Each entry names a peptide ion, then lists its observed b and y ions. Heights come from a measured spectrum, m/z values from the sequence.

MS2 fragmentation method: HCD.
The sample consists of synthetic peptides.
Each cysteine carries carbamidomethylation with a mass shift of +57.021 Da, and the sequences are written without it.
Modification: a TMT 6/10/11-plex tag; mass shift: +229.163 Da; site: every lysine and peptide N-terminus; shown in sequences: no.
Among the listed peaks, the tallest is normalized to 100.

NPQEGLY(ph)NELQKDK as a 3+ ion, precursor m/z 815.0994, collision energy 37
344.213 100 b1
376.276 60 y1
424.784 6 y3++
441.266 4 b2
488.813 9 y4++
491.303 15 y2
545.355 13 y5++
569.324 15 b3
609.877 4 y6++
666.898 4 y7++
698.367 19 b4
755.389 11 b5
848.561 10 y3
868.473 10 b6
873.466 10 y10++
937.987 4 y11++
976.619 8 y4
976.998 2 b12++
1034.511 4 b13++
1050.543 16 y13++
1089.703 4 y5
1111.502 2 b7
1218.746 3 y6
1332.789 3 y7
1354.588 3 b9

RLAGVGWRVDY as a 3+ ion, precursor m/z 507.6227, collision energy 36
182.081 28 y1
193.639 20 b1++
297.108 15 y2
314.211 11 b4++
363.745 7 b5++
392.256 26 b6++
485.295 33 b7++
552.278 13 y4
738.357 15 y5
783.504 11 b6
795.378 100 y6
894.447 11 y7
951.468 22 y8
969.583 7 b7
1022.505 15 y9
1135.589 9 y10

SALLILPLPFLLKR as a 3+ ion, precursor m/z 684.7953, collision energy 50
175.119 15 y1
317.202 20 b1
388.239 52 b2
501.323 100 b3
501.837 2 y6++
532.377 2 y2
614.407 88 b4
645.461 2 y3
727.492 27 b5
758.545 2 y4
840.576 5 b6
905.613 1 y5
1002.666 9 y6
1115.750 1 y7
1212.803 6 y8
1325.887 1 y9

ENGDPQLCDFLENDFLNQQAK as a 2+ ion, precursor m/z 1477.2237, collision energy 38
359.213 10 b1
376.276 19 y1
447.313 16 y2
473.256 8 b2
530.277 6 b3
575.371 10 y3
645.304 100 b4
703.430 7 y4
742.357 2 b5
817.473 13 y5
870.415 12 b6
930.557 5 y6
983.500 5 b7
1077.625 7 y7
1143.530 2 b8
1192.652 2 y8
1258.557 5 b9
1306.695 3 y9
1405.625 2 b10
1435.738 2 y10
1548.822 1 y11

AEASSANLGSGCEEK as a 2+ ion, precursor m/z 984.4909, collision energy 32
301.207 36 b1
376.276 75 y1
430.250 83 b2
501.287 44 b3
505.318 41 y2
588.319 43 b4
634.361 16 y3
675.351 36 b5
746.388 38 b6
794.392 11 y4
851.413 38 y5
860.431 69 b7
938.445 31 y6
973.515 58 b8
995.467 100 y7
1030.537 26 b9
1108.551 39 y8
1117.569 17 b10
1174.590 8 b11
1222.594 37 y9
1293.631 22 y10
1334.621 8 b12
1380.663 25 y11
1463.663 14 b13
1467.695 28 y12
1538.732 30 y13
1592.706 20 b14

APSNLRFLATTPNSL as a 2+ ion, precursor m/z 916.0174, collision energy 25
219.134 2 y2
301.207 100 b1
333.177 2 y3
430.230 62 y4
485.292 2 b3
531.277 15 y5
564.840 4 b8++
599.335 2 b4
600.359 3 b9++
632.325 3 y6
650.882 7 b10++
701.406 22 b11++
703.362 3 y7
712.419 3 b5
749.933 4 b12++
765.917 9 y14++
806.954 17 b13++
850.470 42 b14++
868.520 3 b6
1128.673 4 b8
1199.710 5 b9
1300.757 4 b10
1401.805 16 b11
1530.828 26 y14

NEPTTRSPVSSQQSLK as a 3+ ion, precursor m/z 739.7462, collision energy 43
245.184 1 y2++
344.213 68 b1
376.276 100 y1
464.756 23 b6++
473.256 98 b2
489.360 32 y2
508.272 7 b7++
556.799 2 b8++
570.308 8 b3
576.392 47 y3
606.333 4 b9++
649.849 4 b10++
671.356 18 b4
693.365 4 b11++
704.450 21 y4
723.417 2 y11++
757.394 6 b12++
772.404 12 b5
821.423 10 b13++
824.465 2 y13++
832.509 5 y5
864.939 10 b14++
872.991 16 y14++
919.541 10 y6
928.505 3 b6
937.513 4 y15++
1006.573 11 y7
1015.537 3 b7
1105.641 2 y8
1202.694 9 y9
1289.726 4 y10

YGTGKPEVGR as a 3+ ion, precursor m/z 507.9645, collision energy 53
175.119 100 y1
232.140 21 y2
331.209 58 y3
393.234 25 b1
450.255 17 b2
460.251 4 y4
483.295 31 b5++
486.295 1 y7++
551.303 11 b3
557.304 32 y5
565.330 2 y9++
596.342 3 b7++
608.324 15 b4

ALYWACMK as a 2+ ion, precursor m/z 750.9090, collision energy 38
301.207 100 b1
376.276 49 y1
414.291 96 b2
507.316 27 y2
577.355 85 b3
667.347 48 y3
738.384 54 y4
763.434 33 b4
834.471 26 b5
924.463 43 y5
994.502 15 b6
1087.527 24 y6
1125.542 6 b7
1200.611 13 y7

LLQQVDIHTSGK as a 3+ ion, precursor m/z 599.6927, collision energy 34
343.254 12 b1
376.276 18 y1
379.722 36 y5++
433.297 18 y2
436.264 15 y6++
456.338 18 b2
520.329 61 y3
584.397 19 b3
588.851 24 b8++
621.377 100 y4
639.374 10 b9++
712.456 22 b4
758.436 24 y5
811.524 6 b5
926.551 90 b6
986.547 4 y7
1039.635 30 b7

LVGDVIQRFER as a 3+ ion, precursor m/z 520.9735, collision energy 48
175.119 68 y1
226.119 8 y3++
304.162 7 y2
343.254 39 b1
368.198 2 y5++
424.741 4 y6++
442.323 15 b2
451.230 16 y3
474.275 22 y7++
499.344 14 b3
531.788 1 y8++
555.845 2 b8++
560.299 3 y9++
609.833 5 y10++
614.371 100 b4
713.440 11 b5
735.390 1 y5
826.524 2 b6
1062.569 1 y8

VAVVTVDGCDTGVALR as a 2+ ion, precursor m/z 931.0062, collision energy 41
175.119 52 y1
288.203 6 y2
329.239 75 b1
359.240 7 y3
400.276 100 b2
499.344 61 b3
515.330 9 y5
598.413 28 b4
616.378 76 y6
699.460 20 b5
731.405 5 y7
798.529 4 b6
891.435 2 y8
913.556 9 b7
948.457 55 y9
970.577 4 b8
1063.484 5 y10
1162.552 3 y11
1245.635 2 b10
1263.600 6 y12
1362.668 6 y13
1403.704 1 b12
1461.737 2 y14
1532.774 5 y15